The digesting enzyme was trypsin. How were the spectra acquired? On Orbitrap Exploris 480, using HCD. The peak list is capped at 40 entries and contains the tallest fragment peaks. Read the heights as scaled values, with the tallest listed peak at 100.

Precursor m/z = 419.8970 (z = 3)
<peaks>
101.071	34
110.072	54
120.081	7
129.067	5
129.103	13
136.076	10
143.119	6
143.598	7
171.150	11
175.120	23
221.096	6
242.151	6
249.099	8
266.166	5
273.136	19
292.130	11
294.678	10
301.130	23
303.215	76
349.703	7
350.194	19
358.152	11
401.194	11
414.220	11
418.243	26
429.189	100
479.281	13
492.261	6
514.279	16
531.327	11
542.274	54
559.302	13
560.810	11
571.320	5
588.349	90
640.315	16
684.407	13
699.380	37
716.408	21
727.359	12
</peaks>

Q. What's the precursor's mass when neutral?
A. By the relation M = (m/z − 1.00728) × 3, M is 1256.669 Da.

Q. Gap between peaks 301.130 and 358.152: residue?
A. The spacing comes out at 57.022. That corresponds to glycine (G), residue mass 57.021.

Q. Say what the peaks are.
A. {"b4": 429.189, "y5": 588.349, "y2": 303.215, "b5": 542.274, "imm. H": 110.072, "y6-NH3": 699.380, "imm. Q": 101.071, "y3": 418.243, "b2": 301.130, "y1": 175.120, "y6": 716.408, "y6-NH3++": 350.194, "a2": 273.136, "a5": 514.279, "y9++": 479.281, "b7": 727.359, "precursor-NH3+++": 414.220, "a4": 401.194, "b3": 358.152, "y10++": 560.810, "y4": 531.327, "internal YGA": 292.130, "y5++": 294.678, "imm. Y": 136.076, "y6-H2O++": 349.703, "y2-NH3++": 143.598, "internal LQ": 242.151, "internal GA": 129.067, "y5-NH3": 571.320, "y4++": 266.166}

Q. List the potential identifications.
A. HYGALQGLDKR (high, 99%)

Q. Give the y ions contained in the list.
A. y1, y2, y3, y4, y5, y6, y9 and y10.

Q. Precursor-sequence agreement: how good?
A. Error in ppm: +5.2 (calculated m/z 419.8948).

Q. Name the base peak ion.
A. It is b4 at m/z 429.189: the first 4 residues (HYGA), charge 1+.

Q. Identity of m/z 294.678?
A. The m/z 294.678 peak is y5++, meaning the last 5 residues (GLDKR), charge 2+.